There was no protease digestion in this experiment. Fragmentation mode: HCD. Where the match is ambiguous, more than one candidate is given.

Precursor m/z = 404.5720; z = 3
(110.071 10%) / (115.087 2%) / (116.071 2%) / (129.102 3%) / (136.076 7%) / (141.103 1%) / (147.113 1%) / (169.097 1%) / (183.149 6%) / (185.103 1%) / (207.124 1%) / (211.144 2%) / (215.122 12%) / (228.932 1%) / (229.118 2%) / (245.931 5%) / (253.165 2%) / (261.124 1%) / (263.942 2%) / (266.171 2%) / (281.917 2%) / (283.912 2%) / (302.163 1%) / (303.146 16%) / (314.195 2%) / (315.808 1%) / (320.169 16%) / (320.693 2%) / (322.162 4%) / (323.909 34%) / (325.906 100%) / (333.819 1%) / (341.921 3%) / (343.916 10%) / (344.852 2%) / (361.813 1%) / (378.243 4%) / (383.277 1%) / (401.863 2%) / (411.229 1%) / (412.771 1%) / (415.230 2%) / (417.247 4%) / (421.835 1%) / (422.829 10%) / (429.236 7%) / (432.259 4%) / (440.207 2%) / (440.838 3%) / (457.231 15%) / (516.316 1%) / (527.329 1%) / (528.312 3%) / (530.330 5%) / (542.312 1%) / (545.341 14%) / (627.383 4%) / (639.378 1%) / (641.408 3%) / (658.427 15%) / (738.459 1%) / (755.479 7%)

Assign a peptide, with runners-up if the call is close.
YRHPLIREK
Assignment confidence: confident, 99%
Alternatives: none

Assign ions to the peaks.
110.07 is Imm-H; 129.10 is y1-18; 136.08 is Imm-Y; 147.11 is y1; 229.12 is b3^2; 302.16 is b2-18; 303.15 is b2-17; 320.17 is b2; 378.24 is y6^2; 383.28 is int LIR; 415.23 is y3-17; 429.24 is a3; 432.26 is y3; 440.21 is b3-17; 457.23 is b3; 527.33 is y4-18; 528.31 is y4-17; 545.34 is y4; 658.43 is y5; 738.46 is y6-17; 755.48 is y6

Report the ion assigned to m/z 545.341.
The ion y4 gives the peak at m/z 545.341; it corresponds to the last 4 residues (IREK), charge 1+.

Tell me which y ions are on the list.
y1, y3, y4, y5 and y6.

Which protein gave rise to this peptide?
Gamma-adducin (ADD3, Q9UEY8), residues 389 to 397.